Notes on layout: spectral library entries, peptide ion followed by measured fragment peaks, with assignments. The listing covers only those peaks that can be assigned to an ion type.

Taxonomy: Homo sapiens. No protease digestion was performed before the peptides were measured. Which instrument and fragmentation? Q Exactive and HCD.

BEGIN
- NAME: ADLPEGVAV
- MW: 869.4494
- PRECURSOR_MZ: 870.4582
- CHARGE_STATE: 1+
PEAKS
  70.066(15) <Imm-P>
  72.081(9) <Imm-V>
  86.097(26) <Imm-L/I>
  189.123(4) <y2>
  284.124(28) <int. PEG>
  300.155(8) <b3>
  340.186(5) <int. LPE>
  383.192(53) <int. PEGV>
  397.208(8) <b4>
  454.232(37) <int. PEGVA>
  456.245(5) <y5-H2O>
  526.252(7) <b5>
  553.298(9) <y6-H2O>
  565.256(5) <b6-H2O>
  571.309(100) <y6>
  583.270(14) <b6>
  654.346(26) <a7>
  664.327(10) <b7-H2O>
  682.339(39) <b7>
  684.391(10) <y7>
  725.383(7) <a8>
  753.379(15) <b8>
  852.445(4) <prec-H2O>
END
Certainty: strong

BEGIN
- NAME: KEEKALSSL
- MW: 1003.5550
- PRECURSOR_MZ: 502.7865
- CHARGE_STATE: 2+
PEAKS
  84.045(16) <Imm-E-H2O>
  84.081(58) <Imm-K-NH3>
  86.097(100) <Imm-L/I>
  102.055(23) <Imm-E>
  132.102(60) <y1>
  201.123(25) <y2-H2O>
  219.134(26) <y2>
  240.134(10) <b2-H2O>
  387.185(7) <b3>
  493.784(11) <prec-H2O++>
  494.273(42) <prec-NH3++>
  699.406(9) <b6>
  747.425(11) <y7>
  786.436(11) <b7>
  876.467(16) <y8>
END
Certainty: very strong

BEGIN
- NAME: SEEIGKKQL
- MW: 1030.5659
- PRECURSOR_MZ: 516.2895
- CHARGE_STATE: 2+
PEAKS
  84.045(23) <Imm-E-H2O>
  84.081(98) <Imm-K-NH3>
  86.097(60) <Imm-L/I>
  101.072(16) <Imm-Q>
  102.055(18) <Imm-E>
  132.102(14) <y1>
  189.087(64) <a2>
  217.082(100) <b2>
  243.134(16) <y2-NH3>
  346.124(65) <b3>
  388.255(16) <y3>
  399.247(25) <y7-H2O++>
  408.255(24) <y7++>
  450.745(29) <b8++>
  507.282(17) <prec-H2O++>
  507.779(22) <prec-NH3++>
  556.349(13) <y5-NH3>
  573.372(55) <y5>
  627.298(14) <b6-NH3>
  686.457(31) <y6>
  772.423(14) <b7>
  797.486(13) <y7-H2O>
  815.497(36) <y7>
END
Certainty: very strong

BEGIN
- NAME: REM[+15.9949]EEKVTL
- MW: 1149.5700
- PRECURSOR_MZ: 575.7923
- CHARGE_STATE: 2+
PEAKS
  84.081(26) <Imm-K-NH3>
  86.097(19) <Imm-L/I>
  132.102(13) <y1>
  215.139(44) <y2-H2O>
  233.150(100) <y2>
  332.217(9) <y3>
  410.186(11) <b6++>
  450.716(48) <b7-H2O++>
  459.721(76) <b7++>
  501.238(22) <b8-H2O++>
  510.245(54) <b8++>
  543.793(80) <prec-CH4SO++>
  562.229(16) <b4>
  566.787(23) <prec-H2O++>
  691.272(52) <b5>
  755.367(22) <b6-CH4SO>
  819.360(56) <b6>
  890.436(12) <a7>
  918.436(57) <b7>
END
Certainty: very strong

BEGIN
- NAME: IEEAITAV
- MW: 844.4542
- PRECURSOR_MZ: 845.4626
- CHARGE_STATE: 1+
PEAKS
  72.082(14) <Imm-V>
  86.097(74) <Imm-L/I>
  102.055(6) <Imm-E>
  189.124(5) <y2>
  215.140(16) <a2>
  243.134(37) <b2>
  268.165(9) <int. AIT-H2O>
  286.176(9) <int. AIT>
  314.171(14) <int. EAI>
  330.129(33) <int. EEA>
  357.213(5) <int. AITA>
  372.177(26) <b3>
  415.216(14) <a4>
  425.203(8) <b4-H2O>
  443.214(100) <b4>
  528.304(19) <a5>
  556.297(14) <b5>
  639.336(10) <b6-H2O>
  657.342(9) <b6>
  710.368(8) <b7-H2O>
  728.381(6) <b7>
END
Certainty: strong

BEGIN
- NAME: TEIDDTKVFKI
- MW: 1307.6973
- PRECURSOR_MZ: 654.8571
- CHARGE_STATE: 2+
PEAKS
  102.055(13) <Imm-E>
  120.081(41) <Imm-F>
  132.102(33) <y1>
  203.103(62) <a2>
  231.098(100) <b2>
  260.197(20) <y2>
  344.184(7) <b3>
  407.267(9) <y3>
  539.813(20) <y9++>
  604.342(7) <y10++>
  645.847(9) <prec-H2O++>
  735.477(9) <y6>
  850.510(10) <y7>
  902.450(10) <b8>
  947.519(11) <y8-H2O>
  965.532(36) <y8>
  1049.520(9) <b9>
  1078.618(36) <y9>
END
Certainty: very strong